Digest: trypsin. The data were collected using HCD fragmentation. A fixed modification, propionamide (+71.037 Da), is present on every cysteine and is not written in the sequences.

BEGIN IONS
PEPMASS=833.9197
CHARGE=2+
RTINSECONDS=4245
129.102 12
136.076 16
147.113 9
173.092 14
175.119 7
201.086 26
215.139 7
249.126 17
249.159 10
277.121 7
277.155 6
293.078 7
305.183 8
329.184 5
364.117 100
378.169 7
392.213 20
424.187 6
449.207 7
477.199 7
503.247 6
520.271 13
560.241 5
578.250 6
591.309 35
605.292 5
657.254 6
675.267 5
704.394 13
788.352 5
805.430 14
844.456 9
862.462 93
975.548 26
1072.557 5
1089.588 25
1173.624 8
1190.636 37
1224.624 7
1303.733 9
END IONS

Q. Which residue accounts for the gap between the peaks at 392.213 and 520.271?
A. The spacing comes out at 128.058. That corresponds to glutamine (Q), residue mass 128.059.

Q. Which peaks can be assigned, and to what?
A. y1-H2O (129.102); y1 (147.113); a2 (173.092); b2 (201.086); int(IT) (215.139); int(M(+31.99)I-CO) (249.126); int(M(+31.99)I) (277.121); int(EM(+31.99)) (293.078); y3 (305.183); int(ITN) (329.184); b3 (364.117); int(M(+31.99)IT) (378.169); y4 (392.213); a4 (449.207); b4 (477.199); y5-NH3 (503.247); y5 (520.271); b5-H2O (560.241); b5 (578.250); y6 (591.309); b6-NH3 (675.267); y7 (704.394); b7-NH3 (788.352); y9-H2O (844.456); y9 (862.462); y10 (975.548); y11-NH3 (1072.557); y11 (1089.588); y12 (1190.636)

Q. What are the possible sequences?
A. AEM(+31.99)ITNLGTIAQSGTK
Est. probability: 0.90

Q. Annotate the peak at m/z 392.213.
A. At m/z 392.213: y4, corresponding to the last 4 residues (SGTK), charge 1+.